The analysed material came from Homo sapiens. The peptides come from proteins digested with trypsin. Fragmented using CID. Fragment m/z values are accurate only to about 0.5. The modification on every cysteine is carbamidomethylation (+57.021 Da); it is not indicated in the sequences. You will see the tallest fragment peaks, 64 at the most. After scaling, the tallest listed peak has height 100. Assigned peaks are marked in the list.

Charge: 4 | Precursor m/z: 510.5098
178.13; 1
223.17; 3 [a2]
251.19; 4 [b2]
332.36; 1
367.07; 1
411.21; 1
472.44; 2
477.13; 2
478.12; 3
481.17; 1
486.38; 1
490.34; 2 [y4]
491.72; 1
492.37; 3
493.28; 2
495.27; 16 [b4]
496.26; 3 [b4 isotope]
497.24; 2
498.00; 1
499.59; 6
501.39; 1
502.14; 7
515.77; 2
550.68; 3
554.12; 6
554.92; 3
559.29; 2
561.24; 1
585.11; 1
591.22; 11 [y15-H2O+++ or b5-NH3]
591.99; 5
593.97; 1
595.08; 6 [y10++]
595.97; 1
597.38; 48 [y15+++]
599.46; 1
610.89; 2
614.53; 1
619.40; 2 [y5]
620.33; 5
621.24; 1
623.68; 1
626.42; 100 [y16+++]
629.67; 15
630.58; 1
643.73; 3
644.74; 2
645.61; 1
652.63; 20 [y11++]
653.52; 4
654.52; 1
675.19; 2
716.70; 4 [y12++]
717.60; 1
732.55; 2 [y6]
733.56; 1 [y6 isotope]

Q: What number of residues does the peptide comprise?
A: The peptide has 17 residues.

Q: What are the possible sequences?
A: YSEDLKDAQEKLELTEK, probability 99%

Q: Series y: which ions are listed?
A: y4, y5, y6, y10, y11, y12, y15 and y16.

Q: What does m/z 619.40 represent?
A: Identity of m/z 619.40: y5 - the last 5 residues (ELTEK), charge 1+.